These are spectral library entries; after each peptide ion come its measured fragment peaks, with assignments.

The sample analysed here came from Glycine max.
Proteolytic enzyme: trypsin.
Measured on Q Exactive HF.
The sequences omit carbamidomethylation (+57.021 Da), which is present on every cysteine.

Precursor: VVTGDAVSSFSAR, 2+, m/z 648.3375
92.365	5	?
101.072	4	?
102.056	6	?
110.072	6	?
114.067	11	?
120.081	10	imm. F
126.054	3	?
129.102	39	?
130.087	3	?
131.082	3	int(TG-CO)
136.075	77	?
143.118	5	int(AV-CO)
144.066	11	?
147.113	12	?
155.119	3	?
158.093	3	y(1)-NH3
159.077	13	int(TG)
169.133	10	?
171.076	4	?
171.113	6	int(AV)
171.149	100	a(2)
173.092	3	?
173.128	13	int(VT-CO)
175.119	32	y(1)
177.102	5	?
183.112	5	int(VT-H2O)
183.148	5	?
185.092	3	?
187.108	3	int(VS)
187.145	5	?
189.087	13	?
197.128	4	?
199.070	5	?
199.108	12	?
199.144	44	b(2)
200.138	3	?
201.123	24	int(VT)
211.145	4	?
217.081	4	?
223.107	6	?
227.103	14	?
235.143	28	?
244.093	4	int(GDA)
246.155	3	y(2)
246.179	5	?
258.144	4	int(VTG)
263.139	5	?
274.102	19	int(TGD)
298.141	14	?
310.140	3	?
328.151	4	?
333.188	4	y(3)
345.140	16	int(TGDA)
355.197	3	?
416.209	3	?
444.207	5	?
543.280	5	b(6)
567.283	10	y(5)
654.319	60	y(6)
753.388	29	y(7)
754.380	11	?
824.426	26	y(8)
939.446	15	y(9)
996.466	27	y(10)
1032.494	22	b(11)-H2O
1033.483	15	?
1079.507	5	y(11)-H2O
1084.542	6	?
1097.519	60	y(11)
1133.516	4	?
Conf.: highly likely, 90%

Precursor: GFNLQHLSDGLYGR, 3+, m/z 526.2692
110.072	22	imm. H
115.050	3	?
115.086	1	?
120.081	100	imm. F
127.050	1	?
129.102	13	?
130.065	1	?
130.086	4	?
131.118	1	?
136.076	27	imm. Y
143.118	4	int(GL-CO)
147.113	7	?
155.118	1	?
157.097	3	?
157.133	3	?
158.092	4	y(1)-NH3
159.077	1	?
159.092	4	?
171.112	2	int(GL)
173.129	5	int(LS-CO)
175.119	14	y(1)
177.102	81	a(2)
183.113	5	int(LS-H2O)
185.092	3	?
185.128	1	?
187.144	4	?
200.139	12	int(NL-CO)
201.123	6	int(LS)
203.066	1	int(SD)
204.134	1	?
205.097	14	b(2)
207.112	4	?
215.114	4	y(2)-NH3
215.139	3	?
220.119	3	?
221.103	4	?
223.156	7	int(HL-CO)
227.103	1	?
228.134	7	int(NL)
232.140	9	y(2)
233.128	6	?
233.165	13	?
242.150	2	int(LQ)
245.095	2	?
245.164	3	?
248.115	5	?
249.098	12	?
251.150	8	int(HL)
260.197	2	?
261.124	4	?
261.159	5	?
262.120	3	int(FN)
266.125	2	int(QH)
319.141	5	b(3)
322.139	2	?
338.185	1	int(HLS)
339.165	1	?
356.194	4	int(NLQ)
362.181	1	?
378.180	3	y(3)-NH3
379.211	6	int(LQH)
390.167	4	?
395.204	19	y(3)
407.207	1	?
453.210	3	int(HLSD)
465.258	1	?
476.228	3	?
493.250	6	int(NLQH)
508.289	4	y(4)
509.259	6	y(9)++
510.279	11	?
531.318	2	?
561.314	1	?
564.780	2	y(10)-NH3++
565.310	31	y(5)
589.311	3	?
607.342	1	?
611.329	6	?
644.403	1	?
678.350	2	?
680.335	13	y(6)
685.403	1	?
686.396	1	?
724.409	6	?
749.358	1	y(7)-H2O
767.366	31	y(7)
768.500	1	?
769.366	3	?
807.452	4	?
814.436	3	?
853.461	4	?
862.444	1	y(8)-H2O
880.451	25	y(8)
880.612	1	?
882.465	3	?
886.468	2	?
1016.523	3	?
1017.508	19	y(9)
1114.590	2	?
1145.566	3	y(10)
Conf.: almost certain, 99%

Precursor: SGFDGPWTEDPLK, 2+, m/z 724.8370
101.071	5	?
102.055	3	imm. E
103.055	3	?
110.072	6	?
117.066	4	a(2)
120.081	100	imm. F
127.086	4	int(GP-CO)
128.107	7	?
129.102	13	y(1)-H2O
130.065	4	?
130.087	9	y(1)-NH3
136.076	11	?
143.118	1	?
145.061	7	b(2)
147.113	17	y(1)
155.082	4	int(GP)
155.119	2	?
157.061	1	?
157.133	1	?
159.091	5	imm. W
169.134	1	?
171.076	3	?
173.128	22	?
175.119	4	?
177.102	5	int(GF-CO)
183.113	9	?
183.149	5	int(PL-CO)
185.092	1	int(DP-CO)
185.165	3	?
197.129	1	?
198.088	1	?
199.108	1	?
199.181	3	?
201.123	11	?
205.097	4	int(GF)
211.144	5	int(PL)
213.087	1	int(DP)
213.160	1	?
215.139	1	?
227.175	1	?
228.135	3	?
232.140	2	?
234.145	6	?
235.108	2	int(FD-CO)
235.144	1	?
244.092	3	?
245.076	1	int(ED)
247.107	1	?
252.134	6	?
256.145	1	int(PW-CO)
260.197	5	y(2)
263.103	7	int(FD)
270.112	2	?
270.145	15	?
274.118	1	b(3)-H2O
284.138	4	int(PW)
292.129	6	b(3)
302.171	3	?
305.182	7	?
320.123	5	int(GFD)
339.240	1	y(3)-H2O
341.159	1	int(GPW)
342.128	2	int(EDP)
355.235	1	?
357.176	1	?
357.249	27	y(3)
361.151	3	?
373.134	3	?
373.244	1	?
383.229	1	?
389.141	1	b(4)-H2O
389.184	1	?
407.155	3	b(4)
410.176	1	?
418.265	4	?
428.192	1	?
446.166	1	b(5)-H2O
472.279	6	y(4)
493.252	1	y(8)++
493.756	1	y(8)++ 13C
520.205	1	?
565.336	5	?
601.320	6	y(5)
629.252	4	int(PWTED)
668.261	1	?
694.373	2	?
702.367	10	y(6)
704.329	1	?
823.410	1	?
888.434	3	?
896.417	1	?
937.459	9	?
985.502	9	y(8)
987.498	1	?
1042.520	10	y(9)
1044.504	1	?
1050.551	9	?
1051.536	1	?
1157.546	7	y(10)
1250.644	4	?
Conf.: almost certain, 99%

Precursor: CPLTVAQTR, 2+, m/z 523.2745
74.061	6	imm. T
84.045	8	imm. Q-NH3
84.081	14	?
86.061	5	?
86.097	100	imm. L/I
87.056	9	?
88.040	2	?
101.071	4	imm. Q
102.055	6	?
110.072	5	?
115.087	2	?
116.070	4	?
120.081	6	?
129.102	21	?
130.086	7	?
131.118	6	?
133.043	36	a(1)
133.060	28	?
136.076	7	?
139.087	11	?
141.102	10	?
143.082	5	?
147.112	15	?
155.081	2	?
157.097	6	?
157.133	5	?
158.092	5	y(1)-NH3
161.092	4	?
167.081	9	?
169.097	10	?
171.113	3	int(VA)
173.092	2	?
173.128	11	int(TV-CO)
175.119	19	y(1)
183.077	2	?
183.112	19	int(TV-H2O)
183.149	20	int(PL-CO)
185.092	5	?
185.164	12	?
187.071	2	?
187.144	2	int(LT-CO)
189.086	3	?
200.103	8	int(AQ)
201.123	17	int(TV)
204.098	2	?
204.134	2	?
211.144	12	int(PL)
212.085	4	?
213.069	18	?
213.160	5	?
215.103	2	?
215.139	6	int(LT)
229.118	6	?
230.095	11	a(2)
238.118	9	?
240.079	9	b(2)-H2O
241.063	15	?
242.150	7	?
243.097	5	?
258.090	8	b(2)
259.140	7	y(2)-NH3
270.145	6	?
275.207	2	?
276.165	3	y(2)
294.180	11	int(PLT-H2O)
296.196	2	?
308.141	5	?
312.191	5	int(PLT)
326.152	2	?
354.147	5	?
371.174	41	b(3)
376.193	6	?
379.709	6	?
404.224	8	y(3)
429.731	2	?
434.254	5	y(8)-H2O++
437.185	5	?
443.260	3	y(8)++
454.210	6	b(4)-H2O
475.261	36	y(4)
489.274	6	?
503.282	8	?
514.268	6	parent-H2O++
574.329	38	y(5)
589.339	2	?
590.324	19	?
604.335	5	?
631.347	2	?
658.351	2	y(6)-NH3
661.358	11	?
675.376	75	y(6)
758.415	18	?
770.440	3	?
788.460	39	y(7)
798.437	7	?
845.453	12	?
846.445	6	?
885.507	7	y(8)
886.523	2	?
932.470	7	?
Conf.: almost certain, 99%